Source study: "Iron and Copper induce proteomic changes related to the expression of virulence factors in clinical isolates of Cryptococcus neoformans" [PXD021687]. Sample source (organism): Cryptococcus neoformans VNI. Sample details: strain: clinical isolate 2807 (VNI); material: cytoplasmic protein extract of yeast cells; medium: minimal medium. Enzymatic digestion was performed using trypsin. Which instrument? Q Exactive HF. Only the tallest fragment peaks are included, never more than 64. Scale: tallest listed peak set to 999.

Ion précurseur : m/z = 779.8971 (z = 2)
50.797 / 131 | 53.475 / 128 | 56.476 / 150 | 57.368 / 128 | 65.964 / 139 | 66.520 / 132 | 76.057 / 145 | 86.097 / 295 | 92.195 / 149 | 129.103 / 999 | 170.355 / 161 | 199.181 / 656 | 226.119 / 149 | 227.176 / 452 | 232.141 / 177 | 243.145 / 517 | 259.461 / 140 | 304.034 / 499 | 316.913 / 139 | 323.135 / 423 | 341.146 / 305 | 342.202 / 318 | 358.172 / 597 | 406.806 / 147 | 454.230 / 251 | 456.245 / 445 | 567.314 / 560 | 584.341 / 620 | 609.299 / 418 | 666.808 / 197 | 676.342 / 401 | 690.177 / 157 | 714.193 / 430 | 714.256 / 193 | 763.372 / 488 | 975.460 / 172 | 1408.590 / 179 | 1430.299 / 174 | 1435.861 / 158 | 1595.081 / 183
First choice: IIDNKPDSPPSYGR [99%]
Chemical formula: C68H107N19O23
Calculated mass: 1557.7787 Da
Share of listed intensity explained: 52%
Backbone bonds with an ion: 7 of 13
Protein match: Voltage-gated potassium channel protein beta-2 subunit (CNAG_04209, J9VR76)
Observed mass: 1557.780 Da
Order taken from the database: P6-D7, P9-Y12, G13-R14
Matched peaks:
- a2, 199.181
- b5, 584.341
- internal DNK, 358.172
- b5-NH3, 567.314
- internal NK, 243.145
- y7, 763.372
- b2, 227.176
- b4, 456.245
- y11^2, 609.299
- y6, 676.342
- b3, 342.202
- Imm-L/I, 86.097
- y12^2, 666.808
- y2, 232.141
- y9, 975.460